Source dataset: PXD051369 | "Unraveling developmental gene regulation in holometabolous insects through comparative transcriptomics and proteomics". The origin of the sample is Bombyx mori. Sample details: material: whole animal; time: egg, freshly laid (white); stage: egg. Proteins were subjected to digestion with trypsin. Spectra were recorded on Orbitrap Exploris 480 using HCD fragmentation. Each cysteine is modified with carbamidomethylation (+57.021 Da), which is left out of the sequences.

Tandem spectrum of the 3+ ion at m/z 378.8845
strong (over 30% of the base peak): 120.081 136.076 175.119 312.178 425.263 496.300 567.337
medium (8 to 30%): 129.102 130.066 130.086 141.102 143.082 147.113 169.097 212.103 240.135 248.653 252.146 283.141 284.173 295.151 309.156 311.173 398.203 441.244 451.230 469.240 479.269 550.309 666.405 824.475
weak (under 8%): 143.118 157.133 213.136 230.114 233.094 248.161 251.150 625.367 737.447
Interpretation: PAAASAVAALHR
Match confidence: confident
Modified residues: none
Molecular formula: C49H83N17O14
Monoisotopic mass: 1133.6305 Da
Error: +1.0 ppm
Bonds covered: 10 of 11
Neutral mass: 1133.632 Da
Stretches of unproven order: P1-A2
Labelled peaks: [(141.10, "a2"), (143.08, "int AA"), (169.10, "b2"), (175.12, "y1"), (212.10, "int AAS-H2O"), (213.14, "y3^2"), (230.11, "int AAS"), (240.14, "b3"), (248.65, "y4^2"), (251.15, "int LH"), (284.17, "y5^2"), (295.15, "y2-NH3"), (311.17, "b4"), (312.18, "y2"), (398.20, "b5"), (425.26, "y3"), (441.24, "a6"), (451.23, "b6-H2O"), (469.24, "b6"), (479.27, "y4-NH3"), (496.30, "y4"), (567.34, "y5"), (666.41, "y6"), (737.45, "y7"), (824.48, "y8")]